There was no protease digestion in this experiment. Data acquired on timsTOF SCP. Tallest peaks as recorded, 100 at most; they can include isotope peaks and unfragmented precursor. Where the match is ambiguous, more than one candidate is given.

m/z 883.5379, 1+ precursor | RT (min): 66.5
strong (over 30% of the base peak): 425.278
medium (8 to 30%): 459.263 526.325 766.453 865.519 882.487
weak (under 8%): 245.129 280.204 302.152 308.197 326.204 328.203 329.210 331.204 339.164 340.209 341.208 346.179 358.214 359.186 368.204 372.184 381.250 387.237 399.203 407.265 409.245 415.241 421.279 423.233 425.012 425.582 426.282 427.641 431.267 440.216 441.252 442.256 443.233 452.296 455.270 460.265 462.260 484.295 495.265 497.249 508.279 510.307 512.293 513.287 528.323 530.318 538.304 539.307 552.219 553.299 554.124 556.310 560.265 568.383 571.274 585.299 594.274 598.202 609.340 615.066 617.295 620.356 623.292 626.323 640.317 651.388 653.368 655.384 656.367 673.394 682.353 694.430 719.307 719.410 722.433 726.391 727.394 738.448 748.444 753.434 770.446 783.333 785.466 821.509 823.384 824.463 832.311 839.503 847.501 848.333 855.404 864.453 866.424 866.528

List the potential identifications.
LPFTPPIV - 99%

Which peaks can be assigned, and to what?
245.13: internal PF | 308.20: internal PPI | 346.18: internal PFT | 358.21: b3 | 407.27: y4-H2O | 409.25: internal TPPI | 425.28: y4 | 426.28: y4 isotope | 431.27: a4 | 441.25: b4-H2O | 442.26: b4-H2O isotope | 443.23: internal PFTP | 459.26: b4 | 460.27: b4 isotope | 526.33: y5 | 528.32: a5 | 538.30: b5-H2O | 539.31: b5-H2O isotope | 556.31: b5 | 653.37: b6 | 655.38: y6-H2O | 673.39: y6 | 738.45: a7 | 748.44: b7-H2O | 766.45: b7 | 770.45: y7 | 865.52: precursor-H2O | 866.53: precursor-H2O isotope

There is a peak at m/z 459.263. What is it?
The peak at m/z 459.263 comes from b4, that is, the first 4 residues (LPFT), charge 1+.